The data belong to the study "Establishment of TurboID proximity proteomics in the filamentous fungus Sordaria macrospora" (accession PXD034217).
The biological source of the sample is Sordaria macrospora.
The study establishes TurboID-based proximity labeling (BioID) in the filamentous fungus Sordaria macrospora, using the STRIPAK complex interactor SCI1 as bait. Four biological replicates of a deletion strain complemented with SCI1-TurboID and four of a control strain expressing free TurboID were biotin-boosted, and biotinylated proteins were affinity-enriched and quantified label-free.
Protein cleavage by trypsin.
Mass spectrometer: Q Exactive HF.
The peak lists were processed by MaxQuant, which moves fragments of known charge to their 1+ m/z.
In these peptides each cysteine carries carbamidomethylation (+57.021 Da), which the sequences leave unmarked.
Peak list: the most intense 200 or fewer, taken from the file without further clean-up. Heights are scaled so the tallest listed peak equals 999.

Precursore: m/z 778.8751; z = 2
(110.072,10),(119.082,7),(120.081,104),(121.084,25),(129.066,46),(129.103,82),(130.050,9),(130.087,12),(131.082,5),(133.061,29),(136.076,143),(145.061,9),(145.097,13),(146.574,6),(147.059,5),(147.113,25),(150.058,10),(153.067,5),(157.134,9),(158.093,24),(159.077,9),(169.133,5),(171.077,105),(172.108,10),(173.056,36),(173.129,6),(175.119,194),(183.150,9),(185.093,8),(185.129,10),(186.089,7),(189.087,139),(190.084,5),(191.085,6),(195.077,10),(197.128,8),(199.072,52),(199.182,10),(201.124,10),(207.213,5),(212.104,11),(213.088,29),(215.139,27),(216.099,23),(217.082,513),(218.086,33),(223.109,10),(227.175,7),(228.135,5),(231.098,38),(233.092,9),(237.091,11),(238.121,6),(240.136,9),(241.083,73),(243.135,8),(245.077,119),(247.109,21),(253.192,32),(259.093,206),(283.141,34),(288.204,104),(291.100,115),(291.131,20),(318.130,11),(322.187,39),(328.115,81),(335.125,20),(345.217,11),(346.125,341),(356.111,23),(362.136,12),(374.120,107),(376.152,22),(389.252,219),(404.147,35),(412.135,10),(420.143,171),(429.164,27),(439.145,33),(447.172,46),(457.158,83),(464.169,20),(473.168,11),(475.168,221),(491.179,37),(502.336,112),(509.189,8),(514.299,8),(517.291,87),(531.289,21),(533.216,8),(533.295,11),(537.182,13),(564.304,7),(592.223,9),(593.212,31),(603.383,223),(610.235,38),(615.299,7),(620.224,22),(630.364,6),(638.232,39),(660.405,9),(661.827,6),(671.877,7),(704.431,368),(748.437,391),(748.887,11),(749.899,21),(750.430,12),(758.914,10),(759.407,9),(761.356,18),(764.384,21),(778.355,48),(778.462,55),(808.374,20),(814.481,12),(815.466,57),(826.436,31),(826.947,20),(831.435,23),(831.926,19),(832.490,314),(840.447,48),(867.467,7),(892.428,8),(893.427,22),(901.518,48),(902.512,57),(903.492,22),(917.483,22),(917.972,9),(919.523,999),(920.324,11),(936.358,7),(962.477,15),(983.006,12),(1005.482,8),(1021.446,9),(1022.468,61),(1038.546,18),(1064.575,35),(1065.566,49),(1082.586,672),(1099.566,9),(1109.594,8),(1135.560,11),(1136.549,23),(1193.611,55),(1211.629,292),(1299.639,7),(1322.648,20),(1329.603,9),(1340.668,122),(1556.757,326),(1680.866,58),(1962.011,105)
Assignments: y1 +R = 175.119 | y2 +L = 288.204 | y3 +T = 389.252 | y4 +L = 502.336 | y5 +T = 603.383 | y6 +T = 704.431 | y7 +Q = 832.490 | y8 +S = 919.523 | y9 +Y = 1082.586 | y10 +E = 1211.629 | y11 +E = 1340.668 | b2 +TD = 217.082 | b3 +E = 346.125 | b4 +E = 475.168 | b5 +Y = 638.232 | y1-NH3 = 158.093 | y7-H2O = 814.481 | y7-NH3 = 815.466 | y8-H2O = 901.518 | y9-H2O = 1064.575 | y9-NH3 = 1065.566 | y10-H2O = 1193.611 | b2-H2O = 199.072 | b3-H2O = 328.115 | b4-H2O = 457.158 | b5-H2O = 620.224 | b8-H2O = 936.358 | a2 = 189.087 | a3 = 318.130 | a4 = 447.172 | a5 = 610.235 | parent = 1556.757 | internal TL-H2O = 197.128 | internal TL = 215.139 | internal SQ = 216.099 | internal EE-CO = 231.098 | internal EE-H2O = 241.083 | internal DE = 245.077 | internal EE = 259.093 | internal DEE-H2O = 356.111 | internal DEE = 374.120 | internal EEYS = 509.189 | internal DEEY = 537.182 | Y immonium = 136.076 | b2 isotope = 218.086
Likeliest peptide: TDEEYSQTTLTLR - 99%
Modified residues: none | Theoretical neutral mass: 1555.7366 Da | Mass error: -0.6 ppm | Matched intensity: 69% | Bond coverage: 11 of 12 | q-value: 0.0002 | Source protein: K Homology domain-containing protein (SMACR_00067, A0A8S8ZHL5) | Species: Sordaria macrospora | Order not fixed by the main ion series: T1-D2